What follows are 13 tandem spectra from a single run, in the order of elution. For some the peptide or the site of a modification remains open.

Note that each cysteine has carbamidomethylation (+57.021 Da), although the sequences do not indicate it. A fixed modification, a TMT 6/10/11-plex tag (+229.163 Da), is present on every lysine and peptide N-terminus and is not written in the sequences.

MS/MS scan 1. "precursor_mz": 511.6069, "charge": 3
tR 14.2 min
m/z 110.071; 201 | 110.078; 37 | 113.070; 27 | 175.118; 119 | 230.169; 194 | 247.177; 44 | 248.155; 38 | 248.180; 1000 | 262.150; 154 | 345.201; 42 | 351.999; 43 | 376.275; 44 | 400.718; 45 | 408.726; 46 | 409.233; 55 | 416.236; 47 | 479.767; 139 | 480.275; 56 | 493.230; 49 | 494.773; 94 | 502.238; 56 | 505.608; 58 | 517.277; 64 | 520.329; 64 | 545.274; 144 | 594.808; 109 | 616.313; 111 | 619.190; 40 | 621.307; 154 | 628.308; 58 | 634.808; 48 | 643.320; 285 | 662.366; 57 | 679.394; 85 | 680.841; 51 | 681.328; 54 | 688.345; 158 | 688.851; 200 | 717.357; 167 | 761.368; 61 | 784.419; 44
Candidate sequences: not identified

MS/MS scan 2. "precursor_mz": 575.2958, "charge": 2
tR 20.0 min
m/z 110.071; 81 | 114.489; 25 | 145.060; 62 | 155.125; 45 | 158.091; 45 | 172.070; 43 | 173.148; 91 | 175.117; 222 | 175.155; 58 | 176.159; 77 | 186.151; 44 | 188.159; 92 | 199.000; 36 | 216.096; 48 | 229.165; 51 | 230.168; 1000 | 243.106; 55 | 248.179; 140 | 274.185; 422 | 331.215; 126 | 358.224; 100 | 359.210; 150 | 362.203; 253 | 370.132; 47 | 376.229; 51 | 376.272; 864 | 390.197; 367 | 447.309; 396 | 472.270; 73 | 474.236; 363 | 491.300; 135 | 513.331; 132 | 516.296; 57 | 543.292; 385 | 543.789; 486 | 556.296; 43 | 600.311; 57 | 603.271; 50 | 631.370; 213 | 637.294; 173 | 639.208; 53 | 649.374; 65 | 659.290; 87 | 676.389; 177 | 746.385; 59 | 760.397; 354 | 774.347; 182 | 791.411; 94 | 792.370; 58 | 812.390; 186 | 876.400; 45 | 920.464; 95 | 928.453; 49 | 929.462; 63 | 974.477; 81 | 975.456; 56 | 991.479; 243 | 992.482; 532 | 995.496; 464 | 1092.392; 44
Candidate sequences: no confident match

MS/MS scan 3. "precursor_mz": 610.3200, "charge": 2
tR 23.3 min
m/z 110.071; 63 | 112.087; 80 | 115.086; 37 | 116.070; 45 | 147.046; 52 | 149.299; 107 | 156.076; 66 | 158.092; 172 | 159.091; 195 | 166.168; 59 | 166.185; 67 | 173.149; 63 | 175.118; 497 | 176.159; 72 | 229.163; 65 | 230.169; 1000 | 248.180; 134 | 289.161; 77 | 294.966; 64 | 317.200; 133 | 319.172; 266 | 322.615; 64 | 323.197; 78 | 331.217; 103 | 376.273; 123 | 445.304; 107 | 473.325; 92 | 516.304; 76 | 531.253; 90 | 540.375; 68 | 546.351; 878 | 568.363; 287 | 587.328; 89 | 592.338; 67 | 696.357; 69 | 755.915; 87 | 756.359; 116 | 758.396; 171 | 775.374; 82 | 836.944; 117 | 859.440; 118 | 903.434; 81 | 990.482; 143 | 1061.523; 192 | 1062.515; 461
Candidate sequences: not identified

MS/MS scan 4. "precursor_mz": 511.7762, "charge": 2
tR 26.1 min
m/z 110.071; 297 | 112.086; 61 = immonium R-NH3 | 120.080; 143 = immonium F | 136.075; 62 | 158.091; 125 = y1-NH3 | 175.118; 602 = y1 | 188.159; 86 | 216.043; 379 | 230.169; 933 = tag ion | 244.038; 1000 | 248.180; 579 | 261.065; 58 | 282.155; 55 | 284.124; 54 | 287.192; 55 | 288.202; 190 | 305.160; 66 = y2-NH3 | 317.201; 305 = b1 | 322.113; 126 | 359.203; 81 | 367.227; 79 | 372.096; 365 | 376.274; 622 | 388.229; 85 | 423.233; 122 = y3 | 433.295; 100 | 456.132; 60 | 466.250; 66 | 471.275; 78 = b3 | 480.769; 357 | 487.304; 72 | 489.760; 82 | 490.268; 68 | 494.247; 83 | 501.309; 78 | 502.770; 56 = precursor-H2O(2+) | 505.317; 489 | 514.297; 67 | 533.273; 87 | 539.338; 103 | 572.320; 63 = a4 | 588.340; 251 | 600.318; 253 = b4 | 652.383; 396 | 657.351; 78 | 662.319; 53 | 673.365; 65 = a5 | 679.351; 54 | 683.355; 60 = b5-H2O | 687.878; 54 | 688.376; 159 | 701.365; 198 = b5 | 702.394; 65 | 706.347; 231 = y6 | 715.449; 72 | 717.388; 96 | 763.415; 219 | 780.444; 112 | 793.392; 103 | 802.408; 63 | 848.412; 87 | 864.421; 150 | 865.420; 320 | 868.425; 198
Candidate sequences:
- SPGETFR [0.55]

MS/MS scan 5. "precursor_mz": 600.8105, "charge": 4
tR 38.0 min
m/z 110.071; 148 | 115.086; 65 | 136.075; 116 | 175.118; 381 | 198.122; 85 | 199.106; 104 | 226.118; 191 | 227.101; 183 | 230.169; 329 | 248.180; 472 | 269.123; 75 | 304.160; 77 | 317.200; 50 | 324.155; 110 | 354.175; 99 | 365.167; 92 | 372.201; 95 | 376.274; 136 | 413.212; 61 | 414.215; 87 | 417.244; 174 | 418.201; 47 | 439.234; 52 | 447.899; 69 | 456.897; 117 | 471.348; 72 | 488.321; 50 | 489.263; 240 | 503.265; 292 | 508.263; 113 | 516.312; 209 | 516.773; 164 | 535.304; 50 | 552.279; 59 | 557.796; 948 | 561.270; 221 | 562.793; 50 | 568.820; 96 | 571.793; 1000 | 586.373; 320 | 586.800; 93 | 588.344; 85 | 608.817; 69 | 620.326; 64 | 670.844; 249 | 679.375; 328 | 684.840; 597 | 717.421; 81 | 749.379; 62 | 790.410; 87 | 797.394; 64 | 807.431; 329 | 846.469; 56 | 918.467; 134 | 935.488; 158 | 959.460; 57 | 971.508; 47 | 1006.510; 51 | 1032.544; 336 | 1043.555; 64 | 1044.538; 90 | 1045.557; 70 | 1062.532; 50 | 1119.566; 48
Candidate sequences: unknown

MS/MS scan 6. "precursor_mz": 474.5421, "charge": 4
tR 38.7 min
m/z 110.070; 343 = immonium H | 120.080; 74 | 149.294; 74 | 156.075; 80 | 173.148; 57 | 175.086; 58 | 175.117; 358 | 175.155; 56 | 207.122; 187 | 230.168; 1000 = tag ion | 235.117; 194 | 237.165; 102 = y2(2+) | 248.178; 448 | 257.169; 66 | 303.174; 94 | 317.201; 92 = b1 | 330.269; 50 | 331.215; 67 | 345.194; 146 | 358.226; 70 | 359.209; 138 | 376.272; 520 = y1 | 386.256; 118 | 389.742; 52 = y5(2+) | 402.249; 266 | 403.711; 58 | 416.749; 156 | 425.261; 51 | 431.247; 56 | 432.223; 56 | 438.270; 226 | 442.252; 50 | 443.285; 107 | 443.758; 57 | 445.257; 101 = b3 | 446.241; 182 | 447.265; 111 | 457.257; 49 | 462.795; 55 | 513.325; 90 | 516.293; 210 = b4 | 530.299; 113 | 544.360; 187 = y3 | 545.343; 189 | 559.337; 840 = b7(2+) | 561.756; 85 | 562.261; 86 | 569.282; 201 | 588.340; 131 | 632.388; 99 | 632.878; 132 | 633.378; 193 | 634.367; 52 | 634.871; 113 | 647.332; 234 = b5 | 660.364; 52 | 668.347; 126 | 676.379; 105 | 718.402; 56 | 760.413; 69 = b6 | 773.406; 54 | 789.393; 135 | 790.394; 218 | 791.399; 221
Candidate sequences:
- SAGAMLKPHAPK [0.95]
Elemental formula: C77[13C]12H150N19[15N]3O20S | Matched intensity: 37% | Bonds covered: 9 of 11

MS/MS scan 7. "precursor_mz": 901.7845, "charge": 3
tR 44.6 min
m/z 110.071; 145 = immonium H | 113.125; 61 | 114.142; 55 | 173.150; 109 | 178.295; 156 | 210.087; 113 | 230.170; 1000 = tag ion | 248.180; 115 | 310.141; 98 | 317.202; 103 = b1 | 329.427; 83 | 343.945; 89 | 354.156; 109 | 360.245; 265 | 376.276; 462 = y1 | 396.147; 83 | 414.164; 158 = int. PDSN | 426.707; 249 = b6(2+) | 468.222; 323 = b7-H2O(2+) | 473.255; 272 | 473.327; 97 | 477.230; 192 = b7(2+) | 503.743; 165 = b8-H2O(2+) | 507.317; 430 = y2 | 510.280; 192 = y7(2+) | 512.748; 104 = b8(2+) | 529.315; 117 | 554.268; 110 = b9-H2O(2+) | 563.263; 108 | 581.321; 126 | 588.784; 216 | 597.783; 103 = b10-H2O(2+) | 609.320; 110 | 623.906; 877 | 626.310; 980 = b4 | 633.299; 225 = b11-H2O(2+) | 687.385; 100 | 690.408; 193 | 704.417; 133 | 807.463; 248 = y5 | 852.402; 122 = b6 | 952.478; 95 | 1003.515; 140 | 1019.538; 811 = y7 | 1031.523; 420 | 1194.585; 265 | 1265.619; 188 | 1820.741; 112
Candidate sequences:
- SHGDPETATSASSNLPDSNVMK [0.90]
Elemental formula: C106[13C]8H185N29[15N]2O42S | Matched intensity: 56% | Bonds covered: 9 of 21 | Source protein: Nhs protein (Nhs, B7ZWM3) | Location: 1224-1245

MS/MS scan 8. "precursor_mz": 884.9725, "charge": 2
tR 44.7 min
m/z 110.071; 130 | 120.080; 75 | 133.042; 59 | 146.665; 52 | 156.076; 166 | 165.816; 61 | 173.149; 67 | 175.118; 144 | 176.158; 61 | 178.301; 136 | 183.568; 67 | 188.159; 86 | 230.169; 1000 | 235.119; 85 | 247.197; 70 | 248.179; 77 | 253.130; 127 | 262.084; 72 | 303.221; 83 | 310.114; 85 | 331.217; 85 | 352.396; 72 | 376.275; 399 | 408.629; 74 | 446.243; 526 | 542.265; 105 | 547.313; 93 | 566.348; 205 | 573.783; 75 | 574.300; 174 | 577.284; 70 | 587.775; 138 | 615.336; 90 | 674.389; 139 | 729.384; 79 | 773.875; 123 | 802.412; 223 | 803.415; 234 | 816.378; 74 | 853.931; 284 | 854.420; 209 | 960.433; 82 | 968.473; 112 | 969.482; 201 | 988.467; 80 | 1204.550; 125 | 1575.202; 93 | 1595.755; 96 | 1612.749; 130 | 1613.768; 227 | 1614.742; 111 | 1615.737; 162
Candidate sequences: no peptide assigned

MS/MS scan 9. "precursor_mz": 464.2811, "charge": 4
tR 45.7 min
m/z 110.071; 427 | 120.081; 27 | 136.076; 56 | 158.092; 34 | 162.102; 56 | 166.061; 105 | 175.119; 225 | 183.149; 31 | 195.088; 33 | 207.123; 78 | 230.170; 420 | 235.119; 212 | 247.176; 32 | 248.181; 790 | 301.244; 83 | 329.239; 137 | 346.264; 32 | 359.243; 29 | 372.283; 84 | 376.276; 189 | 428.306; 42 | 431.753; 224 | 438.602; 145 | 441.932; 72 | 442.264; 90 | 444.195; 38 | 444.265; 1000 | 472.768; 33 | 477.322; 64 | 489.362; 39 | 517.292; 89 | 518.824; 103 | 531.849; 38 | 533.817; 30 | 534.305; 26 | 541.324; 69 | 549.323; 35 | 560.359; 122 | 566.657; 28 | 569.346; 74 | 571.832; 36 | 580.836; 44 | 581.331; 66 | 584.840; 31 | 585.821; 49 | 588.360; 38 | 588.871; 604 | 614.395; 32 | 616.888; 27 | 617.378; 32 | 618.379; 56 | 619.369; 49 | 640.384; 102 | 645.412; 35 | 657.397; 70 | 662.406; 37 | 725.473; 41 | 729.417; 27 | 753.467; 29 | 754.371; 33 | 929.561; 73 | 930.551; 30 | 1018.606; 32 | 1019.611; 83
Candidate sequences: no confident match

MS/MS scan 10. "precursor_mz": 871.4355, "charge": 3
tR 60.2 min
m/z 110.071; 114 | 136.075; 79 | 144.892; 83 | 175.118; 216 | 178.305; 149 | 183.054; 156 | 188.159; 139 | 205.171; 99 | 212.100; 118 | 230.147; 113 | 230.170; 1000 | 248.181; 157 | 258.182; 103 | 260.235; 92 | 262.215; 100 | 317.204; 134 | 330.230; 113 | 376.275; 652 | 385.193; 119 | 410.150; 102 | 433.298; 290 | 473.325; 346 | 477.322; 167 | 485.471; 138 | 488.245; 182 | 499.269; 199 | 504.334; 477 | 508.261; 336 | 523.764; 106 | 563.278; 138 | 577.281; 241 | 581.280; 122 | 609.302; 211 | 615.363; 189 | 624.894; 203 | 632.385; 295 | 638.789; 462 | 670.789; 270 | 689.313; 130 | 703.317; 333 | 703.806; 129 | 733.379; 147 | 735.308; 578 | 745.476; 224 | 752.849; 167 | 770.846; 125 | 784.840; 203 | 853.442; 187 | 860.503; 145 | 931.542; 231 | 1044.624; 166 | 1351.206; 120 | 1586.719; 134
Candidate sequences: no reliable match

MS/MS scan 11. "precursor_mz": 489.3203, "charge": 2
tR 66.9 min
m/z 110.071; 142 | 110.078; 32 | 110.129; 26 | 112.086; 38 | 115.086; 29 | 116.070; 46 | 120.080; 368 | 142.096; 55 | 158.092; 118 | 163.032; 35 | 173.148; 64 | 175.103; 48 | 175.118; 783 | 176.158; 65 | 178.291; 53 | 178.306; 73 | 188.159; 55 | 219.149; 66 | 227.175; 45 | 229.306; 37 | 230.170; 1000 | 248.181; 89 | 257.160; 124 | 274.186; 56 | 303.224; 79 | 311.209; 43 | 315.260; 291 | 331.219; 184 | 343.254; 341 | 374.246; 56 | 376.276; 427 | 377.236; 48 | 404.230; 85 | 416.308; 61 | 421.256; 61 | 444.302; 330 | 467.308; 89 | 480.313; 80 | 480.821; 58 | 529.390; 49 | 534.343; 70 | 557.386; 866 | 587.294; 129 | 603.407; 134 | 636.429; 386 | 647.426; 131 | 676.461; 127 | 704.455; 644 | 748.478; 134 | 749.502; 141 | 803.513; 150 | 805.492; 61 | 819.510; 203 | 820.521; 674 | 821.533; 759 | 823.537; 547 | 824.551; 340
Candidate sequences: no reliable match

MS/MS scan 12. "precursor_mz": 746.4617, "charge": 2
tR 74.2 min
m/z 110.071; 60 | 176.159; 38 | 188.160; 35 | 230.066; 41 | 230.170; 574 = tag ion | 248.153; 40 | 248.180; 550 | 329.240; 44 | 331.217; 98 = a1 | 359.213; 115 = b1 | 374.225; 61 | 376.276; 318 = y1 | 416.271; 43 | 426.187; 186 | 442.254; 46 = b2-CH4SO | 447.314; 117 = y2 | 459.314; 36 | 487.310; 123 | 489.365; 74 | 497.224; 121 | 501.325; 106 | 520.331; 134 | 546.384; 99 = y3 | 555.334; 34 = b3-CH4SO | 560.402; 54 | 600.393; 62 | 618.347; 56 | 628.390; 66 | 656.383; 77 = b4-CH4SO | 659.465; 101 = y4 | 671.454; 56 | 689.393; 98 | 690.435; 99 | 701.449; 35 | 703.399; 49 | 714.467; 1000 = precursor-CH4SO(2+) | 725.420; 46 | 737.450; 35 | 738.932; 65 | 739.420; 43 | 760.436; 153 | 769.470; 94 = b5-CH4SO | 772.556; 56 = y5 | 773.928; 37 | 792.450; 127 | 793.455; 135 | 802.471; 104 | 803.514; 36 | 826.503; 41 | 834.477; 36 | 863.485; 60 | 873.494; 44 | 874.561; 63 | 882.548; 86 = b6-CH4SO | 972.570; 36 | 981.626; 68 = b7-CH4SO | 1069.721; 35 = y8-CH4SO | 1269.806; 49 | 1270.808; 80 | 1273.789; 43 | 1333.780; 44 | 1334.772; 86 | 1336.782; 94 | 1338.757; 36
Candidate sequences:
- EM[Oxidation]ITLLVAK [0.65]

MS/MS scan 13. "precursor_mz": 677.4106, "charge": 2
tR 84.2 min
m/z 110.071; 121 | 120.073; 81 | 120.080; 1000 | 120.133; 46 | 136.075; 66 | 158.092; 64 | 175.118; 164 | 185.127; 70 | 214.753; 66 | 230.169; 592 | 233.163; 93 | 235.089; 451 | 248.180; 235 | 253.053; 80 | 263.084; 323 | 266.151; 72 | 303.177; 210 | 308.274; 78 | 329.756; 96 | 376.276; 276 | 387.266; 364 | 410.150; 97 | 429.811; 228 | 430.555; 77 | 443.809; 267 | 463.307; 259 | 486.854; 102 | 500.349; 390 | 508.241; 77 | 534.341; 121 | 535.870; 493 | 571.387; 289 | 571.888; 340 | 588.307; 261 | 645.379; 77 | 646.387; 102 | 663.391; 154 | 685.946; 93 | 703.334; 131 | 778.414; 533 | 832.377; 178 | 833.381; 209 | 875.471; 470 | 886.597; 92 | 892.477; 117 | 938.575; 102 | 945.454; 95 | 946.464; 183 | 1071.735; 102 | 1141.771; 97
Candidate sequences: not identified

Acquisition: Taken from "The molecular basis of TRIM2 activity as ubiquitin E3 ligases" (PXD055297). The study's record names Homo sapiens and Mus musculus. The sample: method: TMT isobaric labelling, high pH reversed-phase fractionation, nanoLC-MS/MS DDA; fraction: fraction 7. Digest: trypsin. Which fragmentation method? HCD.